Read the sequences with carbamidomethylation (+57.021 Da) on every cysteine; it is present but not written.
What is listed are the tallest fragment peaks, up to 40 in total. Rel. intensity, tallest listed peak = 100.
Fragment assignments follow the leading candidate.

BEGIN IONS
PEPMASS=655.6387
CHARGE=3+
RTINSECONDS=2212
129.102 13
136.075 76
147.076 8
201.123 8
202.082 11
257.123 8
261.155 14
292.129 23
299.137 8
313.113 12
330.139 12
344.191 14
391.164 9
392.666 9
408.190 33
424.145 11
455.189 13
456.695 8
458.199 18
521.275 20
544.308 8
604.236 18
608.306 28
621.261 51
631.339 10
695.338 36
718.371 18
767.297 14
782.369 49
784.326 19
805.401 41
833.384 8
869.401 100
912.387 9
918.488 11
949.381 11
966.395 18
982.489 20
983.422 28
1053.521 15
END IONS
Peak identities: y2 +NK = 261.155, y3 +M[Oxidation] = 408.190, y4 +I = 521.275, y5 +S = 608.306, y6 +S = 695.338, y7 +S = 782.369, y8 +S = 869.401, y9 +L = 982.489, y10 +A = 1053.521, b2 +SN = 202.082, b3 +Q = 330.139, b4 +Q = 458.199, b5 +Y = 621.261, b6 +Y = 784.326, b7 +Q = 912.387, b8 +A = 983.422, y1-18 = 129.102, y3-64 = 344.191, y3-17 = 391.164, y5-64 = 544.308, y6-64 = 631.339, y7-64 = 718.371, y8-64 = 805.401, y9-64 = 918.488, b3-17 = 313.113, b5-17 = 604.236, b6-17 = 767.297, b8-17 = 966.395, internal LS = 201.123, internal QQ = 257.123, internal QY = 292.129, internal QYY = 455.189, imm Y = 136.075
Best candidate: SNQQYYQALSSSSIM[Oxidation]NK [99%]
Precursor error: -0.1 ppm
Matched intensity: 92%
Bonds covered: 14 of 16
Taxon: Homo sapiens
Residues the ladder does not order: S1-N2, N16-K17

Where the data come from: organism=Homo sapiens. The data were collected using HCD fragmentation.